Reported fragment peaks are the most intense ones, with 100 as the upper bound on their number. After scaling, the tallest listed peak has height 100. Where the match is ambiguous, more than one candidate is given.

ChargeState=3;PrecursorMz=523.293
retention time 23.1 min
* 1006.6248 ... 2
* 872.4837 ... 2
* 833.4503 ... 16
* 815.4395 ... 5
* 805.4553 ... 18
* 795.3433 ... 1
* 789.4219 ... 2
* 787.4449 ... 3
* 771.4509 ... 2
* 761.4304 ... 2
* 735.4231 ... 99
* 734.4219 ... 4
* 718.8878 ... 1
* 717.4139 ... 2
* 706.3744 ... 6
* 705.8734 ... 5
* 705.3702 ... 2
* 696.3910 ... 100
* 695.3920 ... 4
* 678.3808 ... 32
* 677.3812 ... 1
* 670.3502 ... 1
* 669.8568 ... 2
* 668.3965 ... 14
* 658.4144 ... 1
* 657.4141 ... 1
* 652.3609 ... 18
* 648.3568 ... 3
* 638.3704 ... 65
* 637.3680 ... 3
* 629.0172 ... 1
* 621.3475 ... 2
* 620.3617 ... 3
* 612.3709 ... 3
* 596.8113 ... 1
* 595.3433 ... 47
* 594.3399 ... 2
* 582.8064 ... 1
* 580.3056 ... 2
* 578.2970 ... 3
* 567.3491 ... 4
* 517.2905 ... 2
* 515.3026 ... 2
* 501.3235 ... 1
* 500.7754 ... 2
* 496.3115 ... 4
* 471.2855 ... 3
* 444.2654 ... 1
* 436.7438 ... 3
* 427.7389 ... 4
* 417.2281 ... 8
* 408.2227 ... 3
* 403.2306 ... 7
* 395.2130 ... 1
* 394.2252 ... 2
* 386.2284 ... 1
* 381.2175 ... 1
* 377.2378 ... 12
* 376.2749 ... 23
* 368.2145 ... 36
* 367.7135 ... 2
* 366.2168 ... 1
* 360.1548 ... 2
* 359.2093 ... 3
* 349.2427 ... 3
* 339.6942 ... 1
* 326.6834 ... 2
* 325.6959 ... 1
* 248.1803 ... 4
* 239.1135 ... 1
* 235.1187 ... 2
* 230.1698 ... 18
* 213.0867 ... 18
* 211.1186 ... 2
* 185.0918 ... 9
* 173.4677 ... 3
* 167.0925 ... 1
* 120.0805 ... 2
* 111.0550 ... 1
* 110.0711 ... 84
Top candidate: [+229.1629]-FFATHPDFK[+229.1629] (0.99)
Formula: C71[13C]8H112N14[15N]2O17
Bonds covered: 6 of 8
Protein: Phosphoglucomutase (CTHT_0010310, G0S0K2)
Position in protein: 202-210
Protein's organism: Chaetomium thermophilum
Precursor neutral mass: 1566.857 Da
Residues the ladder does not order: F2-A3, D7-F8
Peak annotations:
imm. H 110.0711
imm. F 120.0805
internal-PD-CO 185.0918
internal-TH-CO 211.1186
internal-PD 213.0867
cleaved tag 230.1698
internal-HP 235.1187
internal-TH 239.1135
a1 349.2427
y4-H2O++ 359.2093
internal-PDF 360.1548
y4++ 368.2145
y1 376.2749
b1 377.2378
b5-H2O++ 408.2227
b5++ 417.2281
y5-H2O++ 427.7389
y5++ 436.7438
a2 496.3115
prec-H2O+++ 517.2905
a3 567.3491
b3 595.3433
y3-H2O 620.3617
y3-NH3 621.3475
y3 638.3704
a4 668.3965
b4-H2O 678.3808
b4 696.3910
y4-H2O 717.4139
y4 735.4231
a5 805.4553
b5-H2O 815.4395
b5 833.4503
y5 872.4837

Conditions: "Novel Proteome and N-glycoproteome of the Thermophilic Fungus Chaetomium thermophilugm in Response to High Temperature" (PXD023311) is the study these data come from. The sample originates from Thermochaetoides thermophila. Sample conditions: strain: CGMCC 3.17990; material: mycelium; medium: CCM medium; time: 3 days growth; temperature: 30, 50 and 55 °C mixed in one TMT set; fraction: 16. Digestion of the proteins employed trypsin. Tandem mass spectra were obtained on Q Exactive Plus by means of HCD fragmentation.